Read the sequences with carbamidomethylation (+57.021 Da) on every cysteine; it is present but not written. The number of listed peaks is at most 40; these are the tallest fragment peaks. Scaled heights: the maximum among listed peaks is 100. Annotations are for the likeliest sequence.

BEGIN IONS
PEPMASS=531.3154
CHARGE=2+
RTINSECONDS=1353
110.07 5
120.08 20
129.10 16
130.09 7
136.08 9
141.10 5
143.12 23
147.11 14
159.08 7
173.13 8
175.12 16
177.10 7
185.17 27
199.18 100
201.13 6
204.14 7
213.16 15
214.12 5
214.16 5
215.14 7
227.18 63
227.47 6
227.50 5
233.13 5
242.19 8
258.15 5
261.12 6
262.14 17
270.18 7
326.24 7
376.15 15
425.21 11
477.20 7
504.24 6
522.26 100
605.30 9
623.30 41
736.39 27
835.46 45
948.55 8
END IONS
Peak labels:
- y1, 147.11
- y2, 262.14
- y3, 425.21
- y4, 522.26
- y5, 623.30
- y6, 736.39
- y7, 835.46
- y8, 948.55
- b2, 227.18
- b3, 326.24
- y1-H2O, 129.10
- y1-NH3, 130.09
- y4-H2O, 504.24
- y5-H2O, 605.30
- a2, 199.18
- internal LV-CO, 185.17
- internal LV, 213.16
- internal IT, 215.14
- internal PY-CO, 233.13
- internal PY, 261.12
- internal PYD, 376.15
- internal TPYD, 477.20
- imm Y, 136.08
Candidates:
* LLVITPYDK (0.99)
Mods: none
Molecular formula: C51H84N10O14
Explained intensity: 80%
Order taken from the database: none

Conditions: Enzyme: trypsin. For these measurements the instrument was Q Exactive HF and fragmentation was done by HCD.